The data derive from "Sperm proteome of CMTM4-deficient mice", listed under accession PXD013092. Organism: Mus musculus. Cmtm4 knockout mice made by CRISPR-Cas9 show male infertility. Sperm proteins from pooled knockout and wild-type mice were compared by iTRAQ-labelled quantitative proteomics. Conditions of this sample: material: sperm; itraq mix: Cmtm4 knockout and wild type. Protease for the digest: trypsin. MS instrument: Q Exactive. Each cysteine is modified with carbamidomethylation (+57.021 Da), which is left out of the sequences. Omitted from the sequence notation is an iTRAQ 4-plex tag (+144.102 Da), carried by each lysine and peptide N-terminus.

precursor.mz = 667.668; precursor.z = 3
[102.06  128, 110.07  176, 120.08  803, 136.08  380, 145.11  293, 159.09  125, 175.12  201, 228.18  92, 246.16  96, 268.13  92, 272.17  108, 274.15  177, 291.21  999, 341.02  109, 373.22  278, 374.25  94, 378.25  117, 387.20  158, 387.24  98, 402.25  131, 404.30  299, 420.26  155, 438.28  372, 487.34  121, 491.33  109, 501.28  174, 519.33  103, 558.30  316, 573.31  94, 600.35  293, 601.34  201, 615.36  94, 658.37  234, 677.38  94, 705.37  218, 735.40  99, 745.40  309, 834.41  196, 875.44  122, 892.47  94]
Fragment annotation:
291.21 → y1 +K
438.28 → y2 +F
601.34 → y3 +Y
658.37 → y4 +G
745.40 → y5 +S
892.47 → y6 +F
274.15 → b1 +E
373.22 → b2 +V
501.28 → b3 +Q
558.30 → b4 +G
705.37 → b5 +F
834.41 → b6 +E
875.44 → y6-NH3
246.16 → a1
677.38 → a5
102.06 → imm E
120.08 → imm F
136.08 → imm Y
145.11 → whole tag
Proposed peptides: {"EVQGFESSTFSGYFK": "99%"}
Molecular formula: C87[13C]6H133N19[15N]2O28
Monoisotopic mass: 1999.9771 Da
Backbone bonds with an ion: 12 of 14
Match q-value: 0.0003
Source protein: Gelsolin (Gsn, P13020)
Species: Mus musculus
Stretches of unproven order: S7-T9